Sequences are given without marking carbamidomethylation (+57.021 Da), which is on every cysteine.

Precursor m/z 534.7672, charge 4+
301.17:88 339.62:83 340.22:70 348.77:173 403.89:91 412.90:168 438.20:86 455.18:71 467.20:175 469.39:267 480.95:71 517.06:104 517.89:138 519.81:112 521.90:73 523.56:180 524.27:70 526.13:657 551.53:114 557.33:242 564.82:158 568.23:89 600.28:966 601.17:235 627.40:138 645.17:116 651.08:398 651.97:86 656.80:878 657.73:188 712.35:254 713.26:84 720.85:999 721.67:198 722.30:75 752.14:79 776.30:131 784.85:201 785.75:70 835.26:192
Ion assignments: 348.77 -> b7^2; 412.90 -> b8^2; 438.20 -> y3; 467.20 -> b5; 469.39 -> b9^2; 480.95 -> y12^3; 564.82 -> y9^2; 568.23 -> b6; 600.28 -> y10^2; 651.08 -> y17^3; 656.80 -> y11^2; 720.85 -> y12^2; 784.85 -> y13^2; 835.26 -> y14^2
Best match: GKAPITQQLADESDEDYKK
Est. probability: 99%
PTMs: none
Chemical formula: C91H146N24O35
Precursor mass error: +0.7 ppm
Matched intensity: 56%
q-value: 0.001
Protein match: NAD-dependent epimerase/dehydratase domain-containing protein (KP509_11G048000, A0A8T2TU57)
Residues the ladder does not order: G1-K2, A3-I5, D11-D16, Y17-K19

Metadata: The sample analysed here came from Ceratopteris richardii. Recorded for this sample: run type: fraction series; material: frond extract; extract: native extract, size exclusion chromatography. The peptides come from proteins digested with trypsin. Data were collected on Orbitrap Fusion. MS2 resolution: low (0.5 m/z tolerance).